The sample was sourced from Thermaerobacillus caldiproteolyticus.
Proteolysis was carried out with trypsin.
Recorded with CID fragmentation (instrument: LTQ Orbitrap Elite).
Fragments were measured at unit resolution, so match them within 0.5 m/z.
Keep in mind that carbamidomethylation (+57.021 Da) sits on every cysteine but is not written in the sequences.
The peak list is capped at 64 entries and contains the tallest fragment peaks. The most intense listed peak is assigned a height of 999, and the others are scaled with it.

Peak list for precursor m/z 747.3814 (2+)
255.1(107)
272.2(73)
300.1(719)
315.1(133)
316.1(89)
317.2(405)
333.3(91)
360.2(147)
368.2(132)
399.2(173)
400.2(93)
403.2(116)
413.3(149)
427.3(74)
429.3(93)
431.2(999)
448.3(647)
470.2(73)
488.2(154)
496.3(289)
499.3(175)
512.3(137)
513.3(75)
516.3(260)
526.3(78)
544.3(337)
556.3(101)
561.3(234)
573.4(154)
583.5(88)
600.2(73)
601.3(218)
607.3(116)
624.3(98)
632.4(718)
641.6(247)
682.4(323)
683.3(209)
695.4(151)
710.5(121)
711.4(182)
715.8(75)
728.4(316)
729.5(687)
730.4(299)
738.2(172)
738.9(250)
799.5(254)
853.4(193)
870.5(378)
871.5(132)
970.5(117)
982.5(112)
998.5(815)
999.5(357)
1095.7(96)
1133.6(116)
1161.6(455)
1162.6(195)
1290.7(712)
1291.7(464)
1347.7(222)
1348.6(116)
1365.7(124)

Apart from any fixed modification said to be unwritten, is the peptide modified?
No.

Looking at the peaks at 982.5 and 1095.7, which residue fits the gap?
They sit 113.2 apart, and that matches leucine or isoleucine (L/I) (residue mass 113.1).

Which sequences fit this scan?
RLELESAAQYEGK
Assignment confidence: 99%

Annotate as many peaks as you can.
- 333.3: y3
- 399.2: b3
- 427.3: y8++
- 496.3: y4
- 512.3: b4
- 607.3: y5-NH3
- 624.3: y5
- 695.4: y6
- 710.5: b6-H2O
- 711.4: b6-NH3
- 728.4: b6
- 799.5: b7
- 853.4: y8
- 870.5: b8
- 871.5: b8 13C
- 970.5: a9
- 982.5: y9
- 998.5: b9
- 999.5: b9 13C
- 1095.7: y10
- 1133.6: a10
- 1161.6: b10
- 1162.6: b10 13C
- 1290.7: b11
- 1291.7: b11 13C
- 1347.7: b12
- 1348.6: b12 13C

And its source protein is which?
Ferredoxin--NADP reductase (HNR31_002408, A0A7W0BZ34), residues 128 to 140.

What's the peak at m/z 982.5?
mz=982.5; ion=y9; description=the last 9 residues (ESAAQYEGK), charge 1+

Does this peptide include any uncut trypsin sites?
The chain stayed uncut after R1, which makes 1.

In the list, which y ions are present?
y3, y4, y5, y6, y8, y9 and y10.